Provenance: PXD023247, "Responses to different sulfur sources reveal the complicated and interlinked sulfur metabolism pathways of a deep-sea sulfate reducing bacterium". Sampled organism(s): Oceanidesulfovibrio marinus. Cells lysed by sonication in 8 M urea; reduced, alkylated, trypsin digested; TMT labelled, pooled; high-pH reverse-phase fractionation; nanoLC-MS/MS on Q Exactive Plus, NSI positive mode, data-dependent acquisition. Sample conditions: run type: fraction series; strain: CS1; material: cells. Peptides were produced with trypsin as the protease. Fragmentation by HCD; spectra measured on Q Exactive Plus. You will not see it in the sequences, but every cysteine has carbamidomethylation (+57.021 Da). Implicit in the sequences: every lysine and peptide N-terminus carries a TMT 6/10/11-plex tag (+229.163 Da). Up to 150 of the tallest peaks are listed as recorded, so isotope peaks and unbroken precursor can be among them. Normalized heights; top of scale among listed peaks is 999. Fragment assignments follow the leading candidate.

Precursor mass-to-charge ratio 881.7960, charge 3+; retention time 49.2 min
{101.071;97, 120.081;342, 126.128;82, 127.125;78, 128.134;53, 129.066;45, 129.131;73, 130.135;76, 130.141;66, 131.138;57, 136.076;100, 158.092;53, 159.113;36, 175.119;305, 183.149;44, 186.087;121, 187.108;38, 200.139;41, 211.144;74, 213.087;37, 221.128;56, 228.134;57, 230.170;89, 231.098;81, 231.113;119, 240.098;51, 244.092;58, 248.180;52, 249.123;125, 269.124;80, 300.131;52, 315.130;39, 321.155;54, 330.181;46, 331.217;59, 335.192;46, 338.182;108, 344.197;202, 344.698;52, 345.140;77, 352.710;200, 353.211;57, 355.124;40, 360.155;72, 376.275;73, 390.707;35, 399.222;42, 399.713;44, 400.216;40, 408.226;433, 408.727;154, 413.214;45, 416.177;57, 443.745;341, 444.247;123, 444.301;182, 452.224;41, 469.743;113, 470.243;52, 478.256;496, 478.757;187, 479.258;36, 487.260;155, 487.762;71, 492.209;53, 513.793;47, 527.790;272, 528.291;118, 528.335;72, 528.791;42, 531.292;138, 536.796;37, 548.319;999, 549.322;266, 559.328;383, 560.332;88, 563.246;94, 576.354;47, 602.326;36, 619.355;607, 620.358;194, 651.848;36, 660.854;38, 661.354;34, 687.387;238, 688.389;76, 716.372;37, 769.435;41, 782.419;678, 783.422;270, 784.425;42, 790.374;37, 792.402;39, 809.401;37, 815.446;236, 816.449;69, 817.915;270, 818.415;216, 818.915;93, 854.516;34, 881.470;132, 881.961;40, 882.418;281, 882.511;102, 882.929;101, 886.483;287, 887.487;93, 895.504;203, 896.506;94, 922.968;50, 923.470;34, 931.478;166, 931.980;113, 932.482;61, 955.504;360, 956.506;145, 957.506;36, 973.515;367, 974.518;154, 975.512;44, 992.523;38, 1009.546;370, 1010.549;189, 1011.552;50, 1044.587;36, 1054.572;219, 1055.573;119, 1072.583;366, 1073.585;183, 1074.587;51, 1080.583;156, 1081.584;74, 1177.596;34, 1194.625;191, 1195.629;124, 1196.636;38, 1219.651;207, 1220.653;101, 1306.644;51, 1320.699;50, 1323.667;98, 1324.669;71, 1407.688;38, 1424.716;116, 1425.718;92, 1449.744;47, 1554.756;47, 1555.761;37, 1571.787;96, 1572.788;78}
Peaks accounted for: 175.119 (y1 +R); 338.182 (y2 +Y); 548.319 (y4 +PL); 619.355 (y5 +A); 782.419 (y6 +Y); 895.504 (y7 +L); 1009.546 (y8 +N); 1080.583 (y9 +A); 1194.625 (y10 +N); 1323.667 (y11 +E); 1424.716 (y12 +T); 1571.787 (y13 +F); 331.217 (b1 +T); 444.301 (b2 +I); 559.328 (b3 +D); 687.387 (b4 +Q); 815.446 (b5 +Q); 886.483 (b6 +A); 973.515 (b7 +S); 1072.583 (b8 +V); 1219.651 (b9 +F); 1320.699 (b10 +T); 1449.744 (b11 +E); 158.092 (y1-NH3); 321.155 (y2-NH3); 531.292 (y4-NH3); 602.326 (y5-NH3); 992.523 (y8-NH3); 1177.596 (y10-NH3); 1306.644 (y11-NH3); 1407.688 (y12-NH3); 1554.756 (y13-NH3); 955.504 (b7-H2O); 1054.572 (b8-H2O); 1044.587 (a8); 159.113 (internal SV-CO); 183.149 (internal PL-CO); 186.087 (internal NA); 187.108 (internal SV); 200.139 (internal NL-CO); 211.144 (internal PL); 213.087 (internal TE-H2O); 221.128 (internal FT-CO); 228.134 (internal NL); 231.098 (internal TE); 231.113 (internal FT-H2O); 244.092 (internal DQ); 249.123 (internal FT); 300.131 (internal NAN); 315.130 (internal ENA); 345.140 (internal TEN); 413.214 (internal NANL); 416.177 (internal TENA); 492.209 (internal FTEN); 101.071 (imm(Q)); 120.081 (imm(F)); 136.076 (imm(Y)); 230.170 (whole tag); 126.128 (reporter ion); 127.125 (reporter ion); 128.134 (reporter ion); 129.131 (reporter ion); 130.135 (reporter ion); 130.141 (reporter ion); 131.138 (reporter ion); 549.322 (y4 isotope); 560.332 (b3 isotope); 620.358 (y5 isotope); 688.389 (b4 isotope); 783.422 (y6 isotope); 784.425 (y6 2nd isotope); 816.449 (b5 isotope); 887.487 (b6 isotope); 896.506 (y7 isotope); 956.506 (b7-H2O isotope); 957.506 (b7-H2O 2nd isotope); 974.518 (b7 isotope); 1010.549 (y8 isotope); 1011.552 (y8 2nd isotope); 1055.573 (b8-H2O isotope); 1073.585 (b8 isotope); 1074.587 (b8 2nd isotope); 1081.584 (y9 isotope); 1195.629 (y10 isotope); 1196.636 (y10 2nd isotope); 1220.653 (b9 isotope); 1324.669 (y11 isotope); 1425.718 (y12 isotope); 1555.761 (y13-NH3 isotope); 1572.788 (y13 isotope)
Hits:
1) TIDQQASVFTENANLYAPLYR | 99%
Elemental formula: C116[13C]4H184N29[15N]O37; Monoisotopic mass: 2642.3543 Da; Error: +4.5 ppm; Explained intensity: 67%; Cleavages seen: 19 of 20; Neutral mass: 2642.366 Da